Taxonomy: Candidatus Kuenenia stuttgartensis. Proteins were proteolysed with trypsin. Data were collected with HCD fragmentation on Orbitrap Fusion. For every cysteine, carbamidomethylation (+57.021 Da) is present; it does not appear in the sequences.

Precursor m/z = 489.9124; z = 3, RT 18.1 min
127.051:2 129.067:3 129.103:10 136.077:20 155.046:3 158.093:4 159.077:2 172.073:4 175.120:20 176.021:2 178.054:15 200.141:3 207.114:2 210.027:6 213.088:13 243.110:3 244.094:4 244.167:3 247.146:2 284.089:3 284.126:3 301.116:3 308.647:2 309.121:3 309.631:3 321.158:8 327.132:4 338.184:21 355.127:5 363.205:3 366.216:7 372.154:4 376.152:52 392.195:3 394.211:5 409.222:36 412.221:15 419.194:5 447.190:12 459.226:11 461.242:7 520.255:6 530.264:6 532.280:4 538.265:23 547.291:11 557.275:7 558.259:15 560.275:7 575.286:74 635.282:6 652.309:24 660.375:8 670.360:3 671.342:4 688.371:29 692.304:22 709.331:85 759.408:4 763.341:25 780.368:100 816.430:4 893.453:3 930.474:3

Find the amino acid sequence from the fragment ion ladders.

With a charge of 3+, the precursor at m/z 489.9124 amounts to 1466.715 Da as a neutral molecule.

y ladder (C-terminus first), start = water + proton (19.018):
y1 175.120: +156.102 = R
y2 338.184: +163.064 = Y
y3 409.222: +71.038 = A
y4 538.265: +129.043 = E
y5 652.309: +114.044 = N
y6 709.331: +57.022 = G
y7 780.368: +71.037 = A
y8 893.453: +113.085 = L/I
Gap from the last y ion to MH+: 574.27 = a gap that this step does not resolve

Take a proton (1.007) as the start and read the b series from the N-terminus:
b2 200.141: +199.134 = maybe A + K; order not shown
b4 412.221: +212.080 = maybe D + P; order not shown
b5 575.286: +163.065 = Y
b6 688.371: +113.085 = L/I
b7 759.408: +71.037 = A
b8 816.430: +57.022 = G
b9 930.474: +114.044 = N

Combined: (199.134 Da)(212.080 Da)YLAGNEAYR. These steps give only the mass of each gap. L stands for leucine or isoleucine, which have the same mass.

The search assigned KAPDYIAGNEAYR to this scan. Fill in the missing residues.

KA accounts for the 199.134 gap (calc. 199.132).
PD accounts for the 212.080 gap (calc. 212.080).
Whole peptide: calculated 1466.715 Da, measured 1466.715.

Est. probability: 0.99
What each peak is:
| m/z | ion |
|---|---|
| 129.067 | AG internal |
| 136.077 | immonium Y |
| 158.093 | y1-NH3 |
| 172.073 | GN internal |
| 175.120 | y1 |
| 200.141 | b2 |
| 213.088 | PD internal |
| 243.110 | AGN internal |
| 244.094 | NE internal |
| 284.126 | APD internal |
| 301.116 | GNE internal |
| 321.158 | y2-NH3 |
| 338.184 | y2 |
| 372.154 | AGNE internal |
| 376.152 | PDY internal |
| 392.195 | y3-NH3 |
| 394.211 | b4-H2O |
| 409.222 | y3 |
| 412.221 | b4 |
| 447.190 | APDY internal |
| 520.255 | y4-H2O |
| 530.264 | b10^2 |
| 538.265 | y4 |
| 547.291 | a5 |
| 557.275 | b5-H2O |
| 558.259 | b5-NH3 |
| 560.275 | PDYIA internal |
| 575.286 | b5 |
| 635.282 | y5-NH3 |
| 652.309 | y5 |
| 660.375 | a6 |
| 670.360 | b6-H2O |
| 671.342 | b6-NH3 |
| 688.371 | b6 |
| 692.304 | y6-NH3 |
| 709.331 | y6 |
| 759.408 | b7 |
| 763.341 | y7-NH3 |
| 780.368 | y7 |
| 816.430 | b8 |
| 893.453 | y8 |
| 930.474 | b9 |